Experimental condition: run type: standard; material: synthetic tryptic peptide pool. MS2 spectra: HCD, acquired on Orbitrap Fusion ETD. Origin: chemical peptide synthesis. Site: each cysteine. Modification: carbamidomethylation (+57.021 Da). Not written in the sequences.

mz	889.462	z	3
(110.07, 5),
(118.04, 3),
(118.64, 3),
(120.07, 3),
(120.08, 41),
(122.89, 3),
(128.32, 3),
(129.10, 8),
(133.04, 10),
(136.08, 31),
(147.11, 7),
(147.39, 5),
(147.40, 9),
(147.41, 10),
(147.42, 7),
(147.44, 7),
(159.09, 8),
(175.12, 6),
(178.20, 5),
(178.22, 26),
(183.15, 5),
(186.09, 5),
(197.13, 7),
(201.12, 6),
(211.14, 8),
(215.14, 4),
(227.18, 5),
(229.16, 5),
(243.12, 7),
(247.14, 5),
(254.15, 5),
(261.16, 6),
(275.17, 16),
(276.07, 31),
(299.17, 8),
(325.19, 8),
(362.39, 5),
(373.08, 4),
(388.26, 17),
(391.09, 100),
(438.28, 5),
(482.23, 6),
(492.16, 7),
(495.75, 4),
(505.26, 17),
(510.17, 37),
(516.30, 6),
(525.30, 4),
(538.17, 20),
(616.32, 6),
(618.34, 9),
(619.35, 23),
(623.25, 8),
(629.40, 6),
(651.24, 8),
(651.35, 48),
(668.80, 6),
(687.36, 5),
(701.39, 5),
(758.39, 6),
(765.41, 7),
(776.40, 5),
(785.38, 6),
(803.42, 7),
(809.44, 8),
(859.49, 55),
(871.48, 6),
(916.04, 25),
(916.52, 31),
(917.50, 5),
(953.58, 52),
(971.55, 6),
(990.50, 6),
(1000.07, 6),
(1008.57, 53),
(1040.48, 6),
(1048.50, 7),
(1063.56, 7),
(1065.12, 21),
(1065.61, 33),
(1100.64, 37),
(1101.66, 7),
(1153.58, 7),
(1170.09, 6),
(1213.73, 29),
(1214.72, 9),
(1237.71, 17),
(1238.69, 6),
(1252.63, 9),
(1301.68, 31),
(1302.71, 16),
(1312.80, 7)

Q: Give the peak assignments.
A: 147.11 -> y1 +K | 275.17 -> y3 +GA | 388.26 -> y4 +L | 629.40 -> y6 +LQ | 953.58 -> y9 +PLN | 1100.64 -> y10 +F | 1213.73 -> y11 +L | 1312.80 -> y12 +V | 859.49 -> y16^2+ | 916.04 -> y17^2+ +L | 1008.57 -> y19^2+ +GQ | 1065.12 -> y20^2+ +L | 276.07 -> b2 +CD | 391.09 -> b3 +D | 538.17 -> b4 +F | 651.24 -> b5 +L | 129.10 -> y1-H2O | 201.12 -> y2-NH3 | 971.55 -> y18-NH3^2+ | 1000.07 -> y19-NH3^2+ | 373.08 -> b3-H2O | 668.80 -> b12-H2O^2+ | 133.04 -> a1 | 510.17 -> a4 | 623.25 -> a5 | 183.15 -> int. LP-CO | 186.09 -> int. GQ | 211.14 -> int. LP | 261.16 -> int. FL | 299.17 -> int. LGQ | 325.19 -> int. LPN | 438.28 -> int. PLNL | 505.26 -> int. PNGHV | 618.34 -> int. PNGHVL | 110.07 -> imm(H) | 120.08 -> imm(F) | 1065.61 -> y20^2+ isotope | 1214.72 -> y11 isotope

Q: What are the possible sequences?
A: CDDFLGQLPNGHVLFPLNLQLGAK (confidence 0.99)

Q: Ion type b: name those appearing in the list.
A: b2, b3, b4 and b5.

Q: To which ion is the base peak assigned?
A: m/z 391.09 corresponds to b3, i.e. the first 3 residues (CDD), charge 1+.

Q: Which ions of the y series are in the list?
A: y1, y3, y4, y6, y9, y10, y11, y12, y16, y17, y19 and y20.